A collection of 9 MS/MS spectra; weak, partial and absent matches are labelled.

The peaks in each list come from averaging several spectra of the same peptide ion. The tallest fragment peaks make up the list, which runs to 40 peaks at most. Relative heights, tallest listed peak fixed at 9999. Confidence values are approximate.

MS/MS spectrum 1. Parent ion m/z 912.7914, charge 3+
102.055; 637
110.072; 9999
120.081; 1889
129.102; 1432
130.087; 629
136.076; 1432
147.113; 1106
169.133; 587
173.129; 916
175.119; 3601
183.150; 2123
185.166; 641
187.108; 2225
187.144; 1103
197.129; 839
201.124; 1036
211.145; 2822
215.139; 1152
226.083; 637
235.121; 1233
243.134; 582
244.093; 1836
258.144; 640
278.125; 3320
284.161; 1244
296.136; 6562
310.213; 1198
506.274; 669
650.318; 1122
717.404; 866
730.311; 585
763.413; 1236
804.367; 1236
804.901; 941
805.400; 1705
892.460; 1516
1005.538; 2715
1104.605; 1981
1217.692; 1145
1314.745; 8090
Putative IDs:
1. AGEHIGICSVC(+57.02)SAHPLVIEAALAFDR: 90%
From protein: D-tagatose-1,6-bisphosphate aldolase subunit GatZ (gatZ, P0C8J8)
Explained peaks:
102.055; 637 imm E
110.072; 9999 imm H
120.081; 1889 imm F
129.102; 1432 ?
130.087; 629 ?
136.076; 1432 ?
147.113; 1106 ?
169.133; 587 ?
173.129; 916 ?
175.119; 3601 y1
183.150; 2123 int(PL-28)
185.166; 641 ?
187.108; 2225 int(SV)
187.144; 1103 ?
197.129; 839 ?
201.124; 1036 ?
211.145; 2822 int(PL)
215.139; 1152 int(IE-28)
226.083; 637 ?
235.121; 1233 int(HP)
243.134; 582 int(IE)
244.093; 1836 ?
258.144; 640 ?
278.125; 3320 int(SAH-18)
284.161; 1244 ?
296.136; 6562 int(SAH)
310.213; 1198 int(PLV)
506.274; 669 ?
650.318; 1122 ?
717.404; 866 y13-18(2+)
730.311; 585 ?
763.413; 1236 y7
804.367; 1236 ?
804.901; 941 ?
805.400; 1705 ?
892.460; 1516 y8
1005.538; 2715 y9
1104.605; 1981 y10
1217.692; 1145 y11
1314.745; 8090 y12

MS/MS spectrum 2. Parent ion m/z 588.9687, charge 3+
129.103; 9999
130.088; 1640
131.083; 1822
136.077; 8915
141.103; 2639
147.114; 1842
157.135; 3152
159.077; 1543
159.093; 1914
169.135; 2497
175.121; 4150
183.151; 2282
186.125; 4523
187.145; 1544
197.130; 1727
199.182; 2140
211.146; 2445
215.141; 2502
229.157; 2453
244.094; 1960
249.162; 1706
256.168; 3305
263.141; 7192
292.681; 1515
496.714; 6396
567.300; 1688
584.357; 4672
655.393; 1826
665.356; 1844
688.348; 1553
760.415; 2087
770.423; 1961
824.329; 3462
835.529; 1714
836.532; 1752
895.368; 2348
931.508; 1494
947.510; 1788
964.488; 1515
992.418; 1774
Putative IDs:
1. YIAGVGAEYADAPALQR: 90%
Explained peaks:
129.103; 9999 ?
130.088; 1640 ?
131.083; 1822 ?
136.077; 8915 imm Y
141.103; 2639 ?
147.114; 1842 ?
157.135; 3152 ?
159.077; 1543 ?
159.093; 1914 ?
169.135; 2497 ?
175.121; 4150 y1
183.151; 2282 ?
186.125; 4523 ?
187.145; 1544 ?
197.130; 1727 ?
199.182; 2140 ?
211.146; 2445 ?
215.141; 2502 ?
229.157; 2453 ?
244.094; 1960 ?
249.162; 1706 a2
256.168; 3305 ?
263.141; 7192 ?
292.681; 1515 y5(2+)
496.714; 6396 ?
567.300; 1688 ?
584.357; 4672 y5
655.393; 1826 y6
665.356; 1844 ?
688.348; 1553 ?
760.415; 2087 ?
770.423; 1961 y7
824.329; 3462 ?
835.529; 1714 ?
836.532; 1752 ?
895.368; 2348 ?
931.508; 1494 ?
947.510; 1788 ?
964.488; 1515 ?
992.418; 1774 ?

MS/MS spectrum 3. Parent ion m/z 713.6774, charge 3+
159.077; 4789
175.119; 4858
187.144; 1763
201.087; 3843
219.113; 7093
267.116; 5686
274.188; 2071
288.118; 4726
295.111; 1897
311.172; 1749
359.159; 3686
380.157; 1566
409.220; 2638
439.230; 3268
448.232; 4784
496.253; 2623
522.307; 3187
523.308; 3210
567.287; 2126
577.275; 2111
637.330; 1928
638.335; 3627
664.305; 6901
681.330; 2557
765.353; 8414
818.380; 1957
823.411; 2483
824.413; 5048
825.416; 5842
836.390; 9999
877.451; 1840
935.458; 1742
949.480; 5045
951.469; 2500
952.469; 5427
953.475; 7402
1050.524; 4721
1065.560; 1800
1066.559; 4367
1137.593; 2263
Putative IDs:
1. YMPN(+0.98)GGAVANITLATSESWR: 75%
2. YMPNGGAVAN(+0.98)ITLATSESWR: 15%
Localization is not certain.
From protein: Single-stranded DNA-binding protein (ssb, P0AGE0)
Explained peaks (first sequence):
159.077; 4789 ?
175.119; 4858 y1
187.144; 1763 ?
201.087; 3843 ?
219.113; 7093 ?
267.116; 5686 a2
274.188; 2071 ?
288.118; 4726 ?
295.111; 1897 b2
311.172; 1749 ?
359.159; 3686 ?
380.157; 1566 ?
409.220; 2638 ?
439.230; 3268 ?
448.232; 4784 y3
496.253; 2623 ?
522.307; 3187 ?
523.308; 3210 ?
567.287; 2126 ?
577.275; 2111 y4
637.330; 1928 ?
638.335; 3627 ?
664.305; 6901 y5
681.330; 2557 ?
765.353; 8414 y6
818.380; 1957 y7-18
823.411; 2483 ?
824.413; 5048 ?
825.416; 5842 ?
836.390; 9999 y7
877.451; 1840 ?
935.458; 1742 ?
949.480; 5045 y8
951.469; 2500 ?
952.469; 5427 ?
953.475; 7402 ?
1050.524; 4721 y9
1065.560; 1800 ?
1066.559; 4367 ?
1137.593; 2263 ?

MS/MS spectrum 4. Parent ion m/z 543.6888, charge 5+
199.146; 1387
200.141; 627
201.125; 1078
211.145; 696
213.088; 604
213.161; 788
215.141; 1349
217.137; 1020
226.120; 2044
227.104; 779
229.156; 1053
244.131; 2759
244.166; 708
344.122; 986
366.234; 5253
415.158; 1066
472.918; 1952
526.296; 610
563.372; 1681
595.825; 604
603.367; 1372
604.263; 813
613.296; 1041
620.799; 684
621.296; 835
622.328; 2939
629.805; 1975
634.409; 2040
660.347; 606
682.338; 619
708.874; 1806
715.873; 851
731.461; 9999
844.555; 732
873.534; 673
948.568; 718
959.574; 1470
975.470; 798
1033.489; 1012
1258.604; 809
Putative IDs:
1. VVNDNAPQTAKEPDYLDIPAFLRK: 90%
From protein: Cell division protein FtsZ (ftsZ, P0A9A6)
Explained peaks:
199.146; 1387 b2
200.141; 627 y3-17(2+)
201.125; 1078 ?
211.145; 696 int(IP)
213.088; 604 int(PD)
213.161; 788 ?
215.141; 1349 ?
217.137; 1020 ?
226.120; 2044 int(PQ)
227.104; 779 int(EP)
229.156; 1053 ?
244.131; 2759 ?
244.166; 708 ?
344.122; 986 int(NDN)
366.234; 5253 y6(2+)
415.158; 1066 int(NDNA)
472.918; 1952 ?
526.296; 610 int(PQTAK)
563.372; 1681 y4
595.825; 604 ?
603.367; 1372 ?
604.263; 813 int(PDYLD)
613.296; 1041 b6
620.799; 684 ?
621.296; 835 ?
622.328; 2939 ?
629.805; 1975 ?
634.409; 2040 y5
660.347; 606 ?
682.338; 619 ?
708.874; 1806 ?
715.873; 851 ?
731.461; 9999 y6
844.555; 732 y7
873.534; 673 ?
948.568; 718 ?
959.574; 1470 y8
975.470; 798 ?
1033.489; 1012 ?
1258.604; 809 ?

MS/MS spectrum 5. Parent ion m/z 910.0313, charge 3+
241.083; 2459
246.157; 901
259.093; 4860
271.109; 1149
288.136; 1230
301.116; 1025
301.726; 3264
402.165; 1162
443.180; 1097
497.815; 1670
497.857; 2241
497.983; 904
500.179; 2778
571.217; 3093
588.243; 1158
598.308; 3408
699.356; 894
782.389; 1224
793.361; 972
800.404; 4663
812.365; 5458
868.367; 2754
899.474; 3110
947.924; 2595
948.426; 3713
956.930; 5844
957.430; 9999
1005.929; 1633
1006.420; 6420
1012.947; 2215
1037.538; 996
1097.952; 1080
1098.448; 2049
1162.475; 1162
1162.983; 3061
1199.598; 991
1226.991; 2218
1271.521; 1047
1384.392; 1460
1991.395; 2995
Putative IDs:
1. WTDN(+0.98)AEPTEDS(+79.97)SDYHVTTSQHAR: 45%
2. WTDN(+0.98)AEPTEDSS(+79.97)DYHVTTSQHAR: 40%
3. something unlisted: 15%
Localization is not certain.
From protein: Translation initiation factor IF-2 (infB, P0A705)
Explained peaks (first sequence):
241.083; 2459 ?
246.157; 901 y2
259.093; 4860 ?
271.109; 1149 ?
288.136; 1230 b2
301.116; 1025 ?
301.726; 3264 ?
402.165; 1162 ?
443.180; 1097 int(PTED)
497.815; 1670 ?
497.857; 2241 ?
497.983; 904 ?
500.179; 2778 b4-18
571.217; 3093 b5-18
588.243; 1158 ?
598.308; 3408 y5
699.356; 894 y6
782.389; 1224 y7-18
793.361; 972 y14-98(2+)
800.404; 4663 y7
812.365; 5458 ?
868.367; 2754 ?
899.474; 3110 y8
947.924; 2595 ?
948.426; 3713 ?
956.930; 5844 y17-98(2+)
957.430; 9999 y17-98(2+) 13C
1005.929; 1633 y17(2+)
1006.420; 6420 ?
1012.947; 2215 ?
1037.538; 996 ?
1097.952; 1080 ?
1098.448; 2049 ?
1162.475; 1162 ?
1162.983; 3061 ?
1199.598; 991 y10
1226.991; 2218 ?
1271.521; 1047 y22(2+)
1384.392; 1460 ?
1991.395; 2995 ?

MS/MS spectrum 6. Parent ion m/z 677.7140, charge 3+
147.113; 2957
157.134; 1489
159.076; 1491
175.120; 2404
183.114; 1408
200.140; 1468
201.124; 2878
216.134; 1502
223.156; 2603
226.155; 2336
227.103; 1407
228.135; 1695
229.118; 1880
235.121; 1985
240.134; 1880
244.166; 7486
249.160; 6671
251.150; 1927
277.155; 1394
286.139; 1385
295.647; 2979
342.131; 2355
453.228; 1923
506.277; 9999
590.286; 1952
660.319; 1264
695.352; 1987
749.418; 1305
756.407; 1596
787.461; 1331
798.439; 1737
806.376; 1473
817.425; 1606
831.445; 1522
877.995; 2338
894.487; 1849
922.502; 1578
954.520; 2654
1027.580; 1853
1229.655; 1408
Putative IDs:
1. YIGNIKLFASHSTIELPK: 90%
From protein: ATP-dependent RNA helicase DeaD (deaD, P0A9P6)
Explained peaks:
147.113; 2957 y1
157.134; 1489 ?
159.076; 1491 ?
175.120; 2404 ?
183.114; 1408 ?
200.140; 1468 ?
201.124; 2878 ?
216.134; 1502 ?
223.156; 2603 ?
226.155; 2336 y2-18
227.103; 1407 ?
228.135; 1695 ?
229.118; 1880 ?
235.121; 1985 ?
240.134; 1880 ?
244.166; 7486 y2
249.160; 6671 a2
251.150; 1927 ?
277.155; 1394 b2
286.139; 1385 ?
295.647; 2979 ?
342.131; 2355 ?
453.228; 1923 ?
506.277; 9999 y9(2+)
590.286; 1952 ?
660.319; 1264 ?
695.352; 1987 ?
749.418; 1305 ?
756.407; 1596 ?
787.461; 1331 y7
798.439; 1737 ?
806.376; 1473 ?
817.425; 1606 ?
831.445; 1522 ?
877.995; 2338 y16(2+)
894.487; 1849 b16(2+)
922.502; 1578 ?
954.520; 2654 ?
1027.580; 1853 ?
1229.655; 1408 y11

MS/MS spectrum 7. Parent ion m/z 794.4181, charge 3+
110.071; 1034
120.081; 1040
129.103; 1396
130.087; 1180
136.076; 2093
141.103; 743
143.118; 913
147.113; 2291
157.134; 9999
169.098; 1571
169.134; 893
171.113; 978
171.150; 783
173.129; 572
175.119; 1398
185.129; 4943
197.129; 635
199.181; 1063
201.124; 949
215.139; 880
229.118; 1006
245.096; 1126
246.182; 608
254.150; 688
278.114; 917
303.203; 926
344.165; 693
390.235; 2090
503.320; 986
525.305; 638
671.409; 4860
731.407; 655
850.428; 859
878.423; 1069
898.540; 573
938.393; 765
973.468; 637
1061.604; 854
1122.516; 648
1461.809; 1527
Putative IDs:
1. AIIDSADGLPM(+15.99)VVYNIPALSGVK and a sodium ion in place of a proton (+21.982 Da), position not fixed by the fragments: 99%
From protein: N-acetylneuraminate lyase (nanA, P0A6L4)
Explained peaks:
110.071; 1034 ?
120.081; 1040 ?
129.103; 1396 y1-18
130.087; 1180 y1-17
136.076; 2093 imm Y
141.103; 743 int(PA-28)
143.118; 913 int(GL-28)
147.113; 2291 y1
157.134; 9999 a2
169.098; 1571 int(PA)
169.134; 893 ?
171.113; 978 int(GL)
171.150; 783 ?
173.129; 572 int(LS-28)
175.119; 1398 ?
185.129; 4943 b2
197.129; 635 ?
199.181; 1063 ?
201.124; 949 int(LS)
215.139; 880 ?
229.118; 1006 int(ID)
245.096; 1126 int(PM(+15.99))
246.182; 608 y2
254.150; 688 ?
278.114; 917 int(YN)
303.203; 926 y3
344.165; 693 int(PM(+15.99)V)
390.235; 2090 y4
503.320; 986 y5
525.305; 638 int(PALSGV)
671.409; 4860 y7
731.407; 655 ?
850.428; 859 a9
878.423; 1069 b9
898.540; 573 y9
938.393; 765 ?
973.468; 637 ?
1061.604; 854 y10
1122.516; 648 b11
1461.809; 1527 ?

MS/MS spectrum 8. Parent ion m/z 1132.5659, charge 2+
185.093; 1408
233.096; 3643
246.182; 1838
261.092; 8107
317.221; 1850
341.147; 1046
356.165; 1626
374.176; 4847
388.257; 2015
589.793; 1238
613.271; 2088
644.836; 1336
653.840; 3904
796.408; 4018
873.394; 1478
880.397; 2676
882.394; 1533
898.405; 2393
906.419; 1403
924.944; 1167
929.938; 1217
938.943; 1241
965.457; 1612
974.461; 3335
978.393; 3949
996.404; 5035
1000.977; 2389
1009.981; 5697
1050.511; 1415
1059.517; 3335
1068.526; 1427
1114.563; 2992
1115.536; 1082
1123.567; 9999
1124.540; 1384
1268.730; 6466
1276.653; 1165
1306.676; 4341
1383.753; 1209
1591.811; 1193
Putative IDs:
1. EMLIADGIDPNELLNSLAAVK, carrying a potassium ion in place of a proton (+37.956 Da) at an undetermined site: 90%
From protein: DNA-binding protein H-NS (hns, P0ACF8)
Explained peaks:
185.093; 1408 ?
233.096; 3643 a2
246.182; 1838 y2
261.092; 8107 b2
317.221; 1850 y3
341.147; 1046 int(PNE)
356.165; 1626 b3-18
374.176; 4847 b3
388.257; 2015 y4
589.793; 1238 ?
613.271; 2088 ?
644.836; 1336 ?
653.840; 3904 ?
796.408; 4018 y15(2+)
873.394; 1478 ?
880.397; 2676 ?
882.394; 1533 ?
898.405; 2393 ?
906.419; 1403 ?
924.944; 1167 ?
929.938; 1217 ?
938.943; 1241 ?
965.457; 1612 ?
974.461; 3335 ?
978.393; 3949 b9-18
996.404; 5035 b9
1000.977; 2389 ?
1009.981; 5697 ?
1050.511; 1415 ?
1059.517; 3335 ?
1068.526; 1427 ?
1114.563; 2992 ?
1115.536; 1082 ?
1123.567; 9999 p-18(2+)
1124.540; 1384 ?
1268.730; 6466 y12
1276.653; 1165 ?
1306.676; 4341 ?
1383.753; 1209 ?
1591.811; 1193 y15

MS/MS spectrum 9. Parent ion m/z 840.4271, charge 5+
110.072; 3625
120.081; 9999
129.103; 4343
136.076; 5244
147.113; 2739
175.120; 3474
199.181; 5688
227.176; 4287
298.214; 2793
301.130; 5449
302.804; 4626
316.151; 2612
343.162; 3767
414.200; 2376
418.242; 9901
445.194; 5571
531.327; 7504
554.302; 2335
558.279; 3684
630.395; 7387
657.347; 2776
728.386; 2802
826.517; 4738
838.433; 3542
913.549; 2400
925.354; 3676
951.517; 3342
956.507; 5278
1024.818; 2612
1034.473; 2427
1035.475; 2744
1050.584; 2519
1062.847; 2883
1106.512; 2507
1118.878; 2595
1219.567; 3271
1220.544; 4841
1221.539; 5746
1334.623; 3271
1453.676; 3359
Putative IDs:
1. YHMGFSSDFQTDGGLVHLALAFN(+0.98)PSHLEIVSPVVIGSVR: 55%
2. something unlisted: 45%
Explained peaks:
110.072; 3625 imm H
120.081; 9999 imm F
129.103; 4343 ?
136.076; 5244 imm Y
147.113; 2739 ?
175.120; 3474 y1
199.181; 5688 ?
227.176; 4287 ?
298.214; 2793 int(LAL)
301.130; 5449 b2
302.804; 4626 ?
316.151; 2612 ?
343.162; 3767 int(DGGL)
414.200; 2376 ?
418.242; 9901 y4
445.194; 5571 ?
531.327; 7504 y5
554.302; 2335 ?
558.279; 3684 ?
630.395; 7387 y6
657.347; 2776 ?
728.386; 2802 ?
826.517; 4738 y8
838.433; 3542 ?
913.549; 2400 y9
925.354; 3676 b8
951.517; 3342 ?
956.507; 5278 ?
1024.818; 2612 ?
1034.473; 2427 ?
1035.475; 2744 ?
1050.584; 2519 ?
1062.847; 2883 b29(3+)
1106.512; 2507 ?
1118.878; 2595 ?
1219.567; 3271 ?
1220.544; 4841 ?
1221.539; 5746 ?
1334.623; 3271 ?
1453.676; 3359 ?

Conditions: In terms of species, the sample is from Escherichia coli. Spectra were acquired by HCD fragmentation.